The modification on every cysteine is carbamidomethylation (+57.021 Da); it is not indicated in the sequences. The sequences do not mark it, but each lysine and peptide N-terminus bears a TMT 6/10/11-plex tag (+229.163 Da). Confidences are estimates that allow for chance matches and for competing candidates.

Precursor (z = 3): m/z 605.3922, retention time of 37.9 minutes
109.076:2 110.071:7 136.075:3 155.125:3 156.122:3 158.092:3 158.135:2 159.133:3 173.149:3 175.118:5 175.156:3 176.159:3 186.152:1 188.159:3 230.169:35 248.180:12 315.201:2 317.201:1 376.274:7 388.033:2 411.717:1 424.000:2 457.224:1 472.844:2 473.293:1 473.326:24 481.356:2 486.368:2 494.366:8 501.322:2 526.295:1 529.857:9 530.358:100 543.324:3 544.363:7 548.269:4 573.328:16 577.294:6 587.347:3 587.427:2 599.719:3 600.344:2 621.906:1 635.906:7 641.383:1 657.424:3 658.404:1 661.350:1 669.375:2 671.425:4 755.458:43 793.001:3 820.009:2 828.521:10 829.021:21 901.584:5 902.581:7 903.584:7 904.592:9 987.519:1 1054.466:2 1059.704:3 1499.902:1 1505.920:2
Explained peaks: 376.27 (y1 +K) | 473.33 (y2 +P) | 544.36 (y3 +A) | 658.40 (y4 +N) | 755.46 (y5 +P) | 587.43 (b1 +K) | 472.84 (b2++ +K) | 1059.70 (b3 +D) | 530.36 (b3++) | 635.91 (b5++ +PN) | 671.43 (b6++ +A) | 641.38 (y4-NH3) | 599.72 (p-NH3+++) | 473.29 (int. KD) | 230.17 (tag ion)
Assignment: KKDPNAPK (very high)
Mods: only the fixed ones
Elemental formula: C71[13C]16H148N16[15N]4O20
Bond coverage: 7 of 7
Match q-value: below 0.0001
Residues the ladder does not order: none

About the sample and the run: Organism of origin: Mus musculus. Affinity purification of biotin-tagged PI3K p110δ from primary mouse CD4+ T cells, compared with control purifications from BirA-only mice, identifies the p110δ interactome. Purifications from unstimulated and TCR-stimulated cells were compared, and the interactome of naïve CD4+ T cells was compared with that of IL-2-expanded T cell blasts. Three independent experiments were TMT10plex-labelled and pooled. The sample: material: CD4+ T cell blasts; extract: streptavidin affinity purification; mixed: p110δ-AviTag vs control pull-down, unstimulated vs TCR-stimulated. Peptides were generated by digestion with trypsin. For these measurements the instrument was Q Exactive Plus and fragmentation was done by HCD.